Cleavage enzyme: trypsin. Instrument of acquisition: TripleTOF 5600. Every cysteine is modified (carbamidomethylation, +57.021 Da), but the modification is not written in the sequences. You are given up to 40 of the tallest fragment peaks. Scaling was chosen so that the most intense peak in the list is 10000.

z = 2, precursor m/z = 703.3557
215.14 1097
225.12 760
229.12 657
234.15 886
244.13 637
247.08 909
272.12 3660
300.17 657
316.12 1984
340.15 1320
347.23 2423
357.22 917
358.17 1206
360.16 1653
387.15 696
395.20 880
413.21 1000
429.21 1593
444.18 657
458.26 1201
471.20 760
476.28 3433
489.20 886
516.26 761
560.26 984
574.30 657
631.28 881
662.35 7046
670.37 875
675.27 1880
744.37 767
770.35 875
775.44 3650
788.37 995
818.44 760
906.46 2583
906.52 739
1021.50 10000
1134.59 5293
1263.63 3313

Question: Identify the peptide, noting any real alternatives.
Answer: {"AAEIDMIWEISK": "99%"}

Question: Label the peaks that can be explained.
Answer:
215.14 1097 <none>
225.12 760 <none>
229.12 657 <internal-ID>
234.15 886 <y2>
244.13 637 <a3>
247.08 909 <none>
272.12 3660 <b3>
300.17 657 <internal-IW>
316.12 1984 <none>
340.15 1320 <none>
347.23 2423 <y3>
357.22 917 <none>
358.17 1206 <none>
360.16 1653 <internal-IDM>
387.15 696 <none>
395.20 880 <none>
413.21 1000 <none>
429.21 1593 <internal-IWE>
444.18 657 <none>
458.26 1201 <y4-H2O>
471.20 760 <none>
476.28 3433 <y4>
489.20 886 <internal-EIDM>
516.26 761 <none>
560.26 984 <internal-MIWE>
574.30 657 <none>
631.28 881 <b6>
662.35 7046 <y5>
670.37 875 <none>
675.27 1880 <none>
744.37 767 <b7>
770.35 875 <none>
775.44 3650 <y6>
788.37 995 <none>
818.44 760 <none>
906.46 2583 <y7>
906.52 739 <none>
1021.50 10000 <y8>
1134.59 5293 <y9>
1263.63 3313 <y10>